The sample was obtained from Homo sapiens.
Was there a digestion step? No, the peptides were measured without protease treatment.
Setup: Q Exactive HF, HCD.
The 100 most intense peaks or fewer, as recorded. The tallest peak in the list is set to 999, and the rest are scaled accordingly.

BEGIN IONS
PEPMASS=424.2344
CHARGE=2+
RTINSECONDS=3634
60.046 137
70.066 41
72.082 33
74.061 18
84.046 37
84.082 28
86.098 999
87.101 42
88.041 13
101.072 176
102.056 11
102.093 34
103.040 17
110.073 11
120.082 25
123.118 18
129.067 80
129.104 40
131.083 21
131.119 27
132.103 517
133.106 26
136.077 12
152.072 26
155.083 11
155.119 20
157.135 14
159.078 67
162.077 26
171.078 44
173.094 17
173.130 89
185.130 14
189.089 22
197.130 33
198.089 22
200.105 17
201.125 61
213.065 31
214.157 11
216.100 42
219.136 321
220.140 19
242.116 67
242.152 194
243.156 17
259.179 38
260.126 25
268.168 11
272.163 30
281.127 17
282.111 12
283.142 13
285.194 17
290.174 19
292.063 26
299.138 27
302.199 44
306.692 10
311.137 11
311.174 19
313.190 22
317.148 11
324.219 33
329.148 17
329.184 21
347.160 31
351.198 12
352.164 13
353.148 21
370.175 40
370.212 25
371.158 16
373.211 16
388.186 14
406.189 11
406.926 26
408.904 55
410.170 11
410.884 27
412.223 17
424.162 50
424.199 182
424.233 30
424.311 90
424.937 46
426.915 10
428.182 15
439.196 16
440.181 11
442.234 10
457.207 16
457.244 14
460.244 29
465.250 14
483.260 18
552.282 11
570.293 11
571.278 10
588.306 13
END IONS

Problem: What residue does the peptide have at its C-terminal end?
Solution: Leucine or isoleucine, i.e. L/I.

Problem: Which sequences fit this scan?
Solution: {"GALQSTASL": 0.99}

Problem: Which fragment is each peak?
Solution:
- y(1), 132.10
- y(2), 219.14
- y(3), 290.17
- b(2), 129.07
- b(3), 242.15
- b(4), 370.21
- b(5), 457.24
- y(2)-H2O, 201.13
- y(3)-H2O, 272.16
- y(4)-H2O, 373.21
- y(5)-H2O, 460.24
- y(6)-H2O, 588.31
- a(2), 101.07
- a(3), 214.16
- p(2+), 424.23
- int AS-CO, 131.08
- int TA-H2O, 155.08
- int AL-CO, 157.14
- int AS, 159.08
- int ST-H2O, 171.08
- int TA, 173.09
- int AL, 185.13
- int ST, 189.09
- int QS-H2O, 198.09
- int QS, 216.10
- int STA-H2O, 242.12
- int STA, 260.13
- int QST-H2O, 299.14
- int LQS-H2O, 311.17
- int ALQ, 313.19
- int QST, 317.15
- int LQS, 329.18
- int STAS, 347.16
- int QSTA, 388.19
- S immonium, 60.05
- T immonium, 74.06
- Q-NH3 immonium, 84.05
- L/I immonium, 86.10
- L/I immonium 13C, 87.10
- y(1) 13C, 133.11
- y(2) 13C, 220.14
- b(3) 13C, 243.16

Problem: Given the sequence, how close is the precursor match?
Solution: Expected m/z 424.2296; deviation +11.3 ppm.